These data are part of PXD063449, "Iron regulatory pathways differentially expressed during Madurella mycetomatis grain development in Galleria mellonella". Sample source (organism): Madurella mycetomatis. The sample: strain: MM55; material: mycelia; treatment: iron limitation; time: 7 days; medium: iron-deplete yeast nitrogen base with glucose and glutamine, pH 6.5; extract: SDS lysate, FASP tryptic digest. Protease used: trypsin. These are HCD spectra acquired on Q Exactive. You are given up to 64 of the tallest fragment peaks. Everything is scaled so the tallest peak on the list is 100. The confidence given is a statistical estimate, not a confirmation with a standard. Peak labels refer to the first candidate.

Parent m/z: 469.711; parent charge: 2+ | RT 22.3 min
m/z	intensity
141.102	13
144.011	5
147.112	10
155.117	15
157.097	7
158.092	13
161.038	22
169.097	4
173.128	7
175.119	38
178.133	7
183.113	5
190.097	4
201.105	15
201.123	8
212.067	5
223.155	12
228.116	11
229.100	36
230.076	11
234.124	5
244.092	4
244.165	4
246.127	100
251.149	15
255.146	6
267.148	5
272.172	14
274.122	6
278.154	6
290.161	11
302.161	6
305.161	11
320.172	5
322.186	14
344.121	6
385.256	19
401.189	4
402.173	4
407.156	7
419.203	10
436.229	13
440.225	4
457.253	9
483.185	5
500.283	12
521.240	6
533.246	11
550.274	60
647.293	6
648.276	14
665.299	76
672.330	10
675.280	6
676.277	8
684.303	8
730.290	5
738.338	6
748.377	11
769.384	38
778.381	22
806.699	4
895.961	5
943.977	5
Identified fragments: 175.119 y1, 322.186 y2, 436.229 y3, 550.274 y4, 665.299 y5, 778.381 y6, 274.122 b2, 158.092 y1-NH3, 305.161 y2-NH3, 419.203 y3-NH3, 533.246 y4-NH3, 647.293 y5-H2O, 648.276 y5-NH3, 246.127 a2, 230.076 int DN, 344.121 int DNN
Plausible peptides:
1. C(+57.02)LDNNFR - confident
Matched intensity: 48%
Cleavages seen: 6 of 6
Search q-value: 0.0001
Source protein: LCCL domain-containing protein (MMYC01_202320, A0A175WDQ2)
Precursor neutral mass: 937.407 Da
Order not shown by the fragments: none